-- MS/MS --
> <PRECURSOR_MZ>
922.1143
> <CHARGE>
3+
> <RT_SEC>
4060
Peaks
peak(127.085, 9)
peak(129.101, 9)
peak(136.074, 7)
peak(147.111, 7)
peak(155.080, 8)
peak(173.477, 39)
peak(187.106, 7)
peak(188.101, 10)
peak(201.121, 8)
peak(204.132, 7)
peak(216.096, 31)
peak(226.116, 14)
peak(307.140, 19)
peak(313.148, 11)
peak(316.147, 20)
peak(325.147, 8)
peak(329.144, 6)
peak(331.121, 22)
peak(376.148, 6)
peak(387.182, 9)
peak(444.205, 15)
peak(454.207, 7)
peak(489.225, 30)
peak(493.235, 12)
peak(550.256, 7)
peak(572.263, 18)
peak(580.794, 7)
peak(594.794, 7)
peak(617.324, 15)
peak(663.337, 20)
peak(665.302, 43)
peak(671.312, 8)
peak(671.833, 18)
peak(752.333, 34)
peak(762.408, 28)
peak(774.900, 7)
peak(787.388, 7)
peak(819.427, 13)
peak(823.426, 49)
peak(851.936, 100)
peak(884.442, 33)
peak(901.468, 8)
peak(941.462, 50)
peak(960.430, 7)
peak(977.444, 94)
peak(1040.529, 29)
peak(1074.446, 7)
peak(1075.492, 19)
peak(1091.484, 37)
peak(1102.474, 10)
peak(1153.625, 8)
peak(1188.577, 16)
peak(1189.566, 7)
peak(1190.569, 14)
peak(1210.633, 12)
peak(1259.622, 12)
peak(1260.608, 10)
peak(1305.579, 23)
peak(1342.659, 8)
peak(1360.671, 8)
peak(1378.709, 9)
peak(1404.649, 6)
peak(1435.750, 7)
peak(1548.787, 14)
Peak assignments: {"y8": 977.444, "y5": 665.302, "y9": 1091.484, "y6": 752.333, "b2": 216.096, "y8(2+)": 489.225, "y11": 1305.579, "b3": 331.121, "int. TVD": 316.147, "b9": 1075.492, "y2": 307.140, "b5": 572.263, "b12-H2O(2+)": 671.833, "b10": 1188.577, "b4": 444.205, "int. PQ": 226.116, "b11": 1259.622, "int. PQS": 313.148, "a2": 188.101, "int. ATVD": 387.182, "y1-H2O": 129.101, "b12-H2O": 1342.659, "int. PQSPNF": 671.312, "b12": 1360.671, "int. TV": 201.121, "y1": 147.111, "y9-NH3": 1074.446, "b10(2+)": 594.794, "y3": 454.207, "immonium Y": 136.074, "int. PDY": 376.148, "y12": 1404.649, "int. DVN": 329.144}
Best hit: NTDIQKPDYLATVDVNPQSPNFC[+57.0215]K
Reliability: very high, 99%
Elemental formula: C120H186N32O41S
Monoisotopic mass: 2763.3174 Da
Explained intensity: 51%
Bonds covered: 16 of 23
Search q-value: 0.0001
Protein match: Methanethiol oxidase (H4Q32_017369, A0ABQ8LWP1)
Species: Labeo rohita
Precursor neutral mass: 2763.321 Da
Residues whose order the peaks leave open: N1-T2, K6-Y9, D14-V15, P17-Q18, P20-N21

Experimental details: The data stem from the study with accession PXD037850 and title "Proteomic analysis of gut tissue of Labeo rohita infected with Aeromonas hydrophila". The sample under study is from Labeo rohita. Enzyme: trypsin. Fragmentation: HCD; instrument: Orbitrap Fusion.